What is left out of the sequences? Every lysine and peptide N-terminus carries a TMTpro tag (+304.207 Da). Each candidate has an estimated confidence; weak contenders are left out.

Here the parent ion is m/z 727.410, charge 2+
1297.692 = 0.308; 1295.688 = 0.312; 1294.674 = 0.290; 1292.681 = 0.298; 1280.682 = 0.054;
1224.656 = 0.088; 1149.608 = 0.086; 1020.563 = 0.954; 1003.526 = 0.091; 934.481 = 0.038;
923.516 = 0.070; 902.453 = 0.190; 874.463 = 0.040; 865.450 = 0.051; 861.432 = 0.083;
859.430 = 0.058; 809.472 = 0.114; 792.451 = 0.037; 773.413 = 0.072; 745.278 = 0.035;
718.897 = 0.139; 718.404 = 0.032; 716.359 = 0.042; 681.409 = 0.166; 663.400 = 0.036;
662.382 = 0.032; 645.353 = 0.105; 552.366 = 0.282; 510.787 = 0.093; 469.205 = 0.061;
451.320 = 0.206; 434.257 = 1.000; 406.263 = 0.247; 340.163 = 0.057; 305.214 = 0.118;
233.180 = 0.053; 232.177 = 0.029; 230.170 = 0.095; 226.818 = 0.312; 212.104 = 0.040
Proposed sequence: EPNQETK - high
Formula: C50[13C]14H106N12[15N]4O21
Theoretical neutral mass: 1452.8070 Da
Explained intensity: 63%
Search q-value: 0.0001
Measured neutral mass: 1452.805 Da
Stretches of unproven order: none
What each peak is:
1297.692 = 0.308 none; 1295.688 = 0.312 none; 1294.674 = 0.290 none; 1292.681 = 0.298 none; 1280.682 = 0.054 none;
1224.656 = 0.088 none; 1149.608 = 0.086 none; 1020.563 = 0.954 y6; 1003.526 = 0.091 none; 934.481 = 0.038 none;
923.516 = 0.070 y5; 902.453 = 0.190 b5; 874.463 = 0.040 a5; 865.450 = 0.051 none; 861.432 = 0.083 none;
859.430 = 0.058 none; 809.472 = 0.114 y4; 792.451 = 0.037 y4-17; 773.413 = 0.072 b4; 745.278 = 0.035 none;
718.897 = 0.139 prec-17^2; 718.404 = 0.032 prec-18^2; 716.359 = 0.042 none; 681.409 = 0.166 y3; 663.400 = 0.036 y3-18;
662.382 = 0.032 none; 645.353 = 0.105 b3; 552.366 = 0.282 y2; 510.787 = 0.093 y6^2; 469.205 = 0.061 int PNQE;
451.320 = 0.206 y1; 434.257 = 1.000 b1; 406.263 = 0.247 a1; 340.163 = 0.057 int PNQ; 305.214 = 0.118 whole tag;
233.180 = 0.053 none; 232.177 = 0.029 none; 230.170 = 0.095 none; 226.818 = 0.312 none; 212.104 = 0.040 int PN

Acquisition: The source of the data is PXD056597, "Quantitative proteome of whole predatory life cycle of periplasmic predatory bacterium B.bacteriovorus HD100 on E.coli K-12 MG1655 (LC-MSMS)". The analysed material came from Bdellovibrio bacteriovorus HD100. enzyme=trypsin. Instrument of acquisition: Orbitrap Fusion Lumos.